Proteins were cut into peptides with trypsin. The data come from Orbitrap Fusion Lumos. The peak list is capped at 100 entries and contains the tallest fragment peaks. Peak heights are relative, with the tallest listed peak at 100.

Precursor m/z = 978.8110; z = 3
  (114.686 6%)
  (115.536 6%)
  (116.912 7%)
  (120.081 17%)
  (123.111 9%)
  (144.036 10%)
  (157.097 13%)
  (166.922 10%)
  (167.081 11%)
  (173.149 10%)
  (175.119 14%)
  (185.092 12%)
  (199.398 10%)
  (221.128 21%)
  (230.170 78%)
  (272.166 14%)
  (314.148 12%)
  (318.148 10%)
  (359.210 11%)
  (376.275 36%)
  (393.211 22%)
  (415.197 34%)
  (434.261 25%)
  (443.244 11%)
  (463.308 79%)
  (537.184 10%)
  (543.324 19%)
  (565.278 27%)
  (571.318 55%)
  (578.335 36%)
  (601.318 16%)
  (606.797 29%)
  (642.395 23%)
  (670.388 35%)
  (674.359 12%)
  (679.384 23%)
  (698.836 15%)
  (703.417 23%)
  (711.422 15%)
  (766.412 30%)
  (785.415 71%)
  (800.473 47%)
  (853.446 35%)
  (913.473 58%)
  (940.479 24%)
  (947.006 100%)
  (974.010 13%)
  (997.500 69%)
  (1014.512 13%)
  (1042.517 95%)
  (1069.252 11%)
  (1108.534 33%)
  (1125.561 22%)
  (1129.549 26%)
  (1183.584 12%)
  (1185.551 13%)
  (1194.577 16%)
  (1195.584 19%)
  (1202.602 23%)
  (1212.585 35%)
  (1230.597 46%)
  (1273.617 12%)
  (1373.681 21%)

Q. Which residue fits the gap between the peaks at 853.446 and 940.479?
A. The gap is 87.033, which matches serine (S), residue mass 87.032.

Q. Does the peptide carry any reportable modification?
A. Yes. Mods: a TMT 6/10/11-plex tag on the N-terminus and a TMT 6/10/11-plex tag on K23.

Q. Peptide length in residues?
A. 23 residues long.

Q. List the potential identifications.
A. (+229.16)-FGHVDQESTPSFTFQGSSSTDSK(+229.16)
Estimated probability: 99%

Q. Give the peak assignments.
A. 376.275: y1, 463.308: y2, 578.335: y3, 679.384: y4, 766.412: y5, 853.446: y6, 940.479: y7, 997.500: y8, 1125.561: y9, 1373.681: y11, 434.261: b2, 571.318: b3, 670.388: b4, 785.415: b5, 393.211: b5++, 913.473: b6, 1042.517: b7, 1129.549: b8, 565.278: b8++, 1230.597: b9, 1108.534: y9-NH3, 1212.585: b9-H2O, 606.797: b9-H2O++, 698.836: b11-H2O++, 543.324: a3, 642.395: a4, 1202.602: a9, 157.097: internal-PS-CO, 167.081: internal-PS-H2O, 185.092: internal-PS, 120.081: Imm-F, 230.170: tag ion

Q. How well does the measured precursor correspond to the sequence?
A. The error is +0.9 ppm relative to the theoretical m/z of 978.8101.

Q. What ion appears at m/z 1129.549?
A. The peak at m/z 1129.549 is assigned to b8, which represents the first 8 residues (FGHVDQES), charge 1+.

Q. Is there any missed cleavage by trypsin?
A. Count: 0.